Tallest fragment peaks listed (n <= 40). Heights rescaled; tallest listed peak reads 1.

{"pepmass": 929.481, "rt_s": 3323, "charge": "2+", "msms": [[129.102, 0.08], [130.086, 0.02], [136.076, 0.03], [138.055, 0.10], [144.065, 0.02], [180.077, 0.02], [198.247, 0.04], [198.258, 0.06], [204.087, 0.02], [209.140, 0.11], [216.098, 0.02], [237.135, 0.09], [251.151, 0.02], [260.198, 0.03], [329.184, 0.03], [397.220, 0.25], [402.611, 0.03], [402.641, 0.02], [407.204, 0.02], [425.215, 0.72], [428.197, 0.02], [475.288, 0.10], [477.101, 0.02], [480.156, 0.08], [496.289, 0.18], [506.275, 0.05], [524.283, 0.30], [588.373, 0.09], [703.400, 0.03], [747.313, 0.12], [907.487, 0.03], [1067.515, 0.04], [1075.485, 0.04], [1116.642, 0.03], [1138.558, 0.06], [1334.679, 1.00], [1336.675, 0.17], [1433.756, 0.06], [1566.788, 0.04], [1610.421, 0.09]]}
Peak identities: 260.198 -> y2, 475.288 -> y4, 588.373 -> y5, 703.400 -> y6, 907.487 -> y8, 1067.515 -> y9, 1138.558 -> y10, 1334.679 -> y12, 1433.756 -> y13, 425.215 -> b4, 524.283 -> b5, 129.102 -> y1-H2O, 130.086 -> y1-NH3, 407.204 -> b4-H2O, 506.275 -> b5-H2O, 397.220 -> a4, 496.289 -> a5, 209.140 -> HV-CO internal, 216.098 -> SQ internal, 237.135 -> HV internal, 251.151 -> IH internal, 329.184 -> ISQ internal, 428.197 -> PVAC(+57.02) internal, 480.156 -> C(+57.02)GFD internal
Leading candidate: SSIHVPVAC(+57.02)GFDISQIK (high, 99%)
PTMs: carbamidomethylation on C9 | Molecular formula: C82H132N22O25S | Monoisotopic mass: 1856.9455 Da | Intensity explained: 80% | Precursor neutral mass: 1856.947 Da

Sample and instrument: The sample originates from Schistosoma mansoni. The sample: material: esophageal fragment; time: adult, 45 days after mouse infection. Protease for the digest: trypsin.